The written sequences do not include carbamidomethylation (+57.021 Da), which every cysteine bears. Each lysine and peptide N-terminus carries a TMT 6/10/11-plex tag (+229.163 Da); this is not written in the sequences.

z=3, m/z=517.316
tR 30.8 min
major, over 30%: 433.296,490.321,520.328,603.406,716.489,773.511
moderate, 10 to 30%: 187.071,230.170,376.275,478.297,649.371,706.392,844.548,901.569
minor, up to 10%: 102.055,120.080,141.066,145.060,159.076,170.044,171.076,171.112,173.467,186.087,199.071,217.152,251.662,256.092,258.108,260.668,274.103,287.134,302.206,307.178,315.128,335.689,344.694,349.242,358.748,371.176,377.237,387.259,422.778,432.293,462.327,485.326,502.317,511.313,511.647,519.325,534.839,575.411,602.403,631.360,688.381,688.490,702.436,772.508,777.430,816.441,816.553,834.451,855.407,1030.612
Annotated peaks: imm(E) at 102.055, imm(F) at 120.080, internal-SG at 145.060, internal-GE-CO at 159.076, internal-LG at 171.112, internal-GAG at 186.087, internal-GE at 187.071, y(2)(2+) at 217.152, tag ion at 230.170, y(3)-H2O(2+) at 251.662, internal-GES-H2O at 256.092, internal-AGE at 258.108, y(3)(2+) at 260.668, internal-GES at 274.103, internal-GAGE at 315.128, y(5)-H2O(2+) at 344.694, a(1) at 349.242, y(1) at 376.275, b(1) at 377.237, y(2) at 433.296, a(2) at 462.327, b(2) at 490.321, y(3)-H2O at 502.317, precursor-H2O(3+) at 511.313, precursor-H2O(3+) iso1 at 511.647, y(3) at 520.328, a(3) at 575.411, b(3) at 603.406, y(4)-H2O at 631.360, y(4) at 649.371, y(5)-H2O at 688.381, a(4) at 688.490, y(5) at 706.392, b(4) at 716.489, b(5) at 773.511, y(6) at 777.430, y(7)-H2O at 816.441, a(6) at 816.553, y(7) at 834.451, b(6) at 844.548, b(7) at 901.569, b(8) at 1030.612
Peptide call: FLLLGAGESGK (prob. 0.99)
Modifications: only the fixed ones | Calculated monoisotopic mass: 1548.9281 Da | Intensity explained: 89% | Bonds covered: 10 of 10 | Protein: Guanine nucleotide-binding protein alpha-like protein (CTHT_0062580, G0SE63) | Location: 38-48 | Species: Chaetomium thermophilum | Measured neutral mass: 1548.926 Da | Stretches of unproven order: none

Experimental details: Derived from Thermochaetoides thermophila. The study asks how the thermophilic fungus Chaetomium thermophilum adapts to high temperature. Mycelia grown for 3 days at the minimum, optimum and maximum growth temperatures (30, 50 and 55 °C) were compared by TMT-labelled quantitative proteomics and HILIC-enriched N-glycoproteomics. Conditions of this sample: strain: CGMCC 3.17990; material: mycelium; medium: CCM medium; time: 3 days growth; temperature: 30, 50 and 55 °C mixed in one TMT set; fraction: 4. The enzyme used for digestion was trypsin. Instrument and fragmentation method: Q Exactive Plus, HCD.